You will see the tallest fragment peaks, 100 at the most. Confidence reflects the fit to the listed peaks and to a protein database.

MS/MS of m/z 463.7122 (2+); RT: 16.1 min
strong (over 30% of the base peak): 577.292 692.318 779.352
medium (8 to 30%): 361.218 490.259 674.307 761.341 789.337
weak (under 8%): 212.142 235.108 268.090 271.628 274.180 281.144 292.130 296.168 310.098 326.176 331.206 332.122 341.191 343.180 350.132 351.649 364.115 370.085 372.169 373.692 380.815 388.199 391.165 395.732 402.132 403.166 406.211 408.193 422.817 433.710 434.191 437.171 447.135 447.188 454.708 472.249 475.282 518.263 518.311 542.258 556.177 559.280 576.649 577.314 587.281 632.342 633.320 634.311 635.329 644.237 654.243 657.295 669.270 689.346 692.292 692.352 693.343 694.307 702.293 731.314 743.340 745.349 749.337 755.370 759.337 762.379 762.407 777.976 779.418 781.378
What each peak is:
361.22  y3
490.26  y4
577.29  y5
692.32  y6
779.35  y7
235.11  b2
350.13  b3
437.17  b4
472.25  y4-H2O
559.28  y5-H2O
674.31  y6-H2O
761.34  y7-H2O
332.12  b3-H2O
454.71  parent-H2O 2+
Putative peptide: FSDSQ(+0.98)SVR - 99%
Modifications: deamidation on Q5
Elemental formula: C38H59N11O16
Theoretical neutral mass: 925.4141 Da
Matched intensity: 74%
Backbone bonds with an ion: 5 of 7
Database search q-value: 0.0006
From protein: TonB-dependent receptor (CCNA_00210, A0A0H3C4Q2)
Species: Caulobacter vibrioides

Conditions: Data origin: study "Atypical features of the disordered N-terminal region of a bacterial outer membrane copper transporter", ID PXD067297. The sample material stems from Caulobacter vibrioides NA1000. Sample conditions: strain: NA1000; medium: PYE. The protease here was trypsin. The mass spectrometer used for acquisition was timsTOF Pro.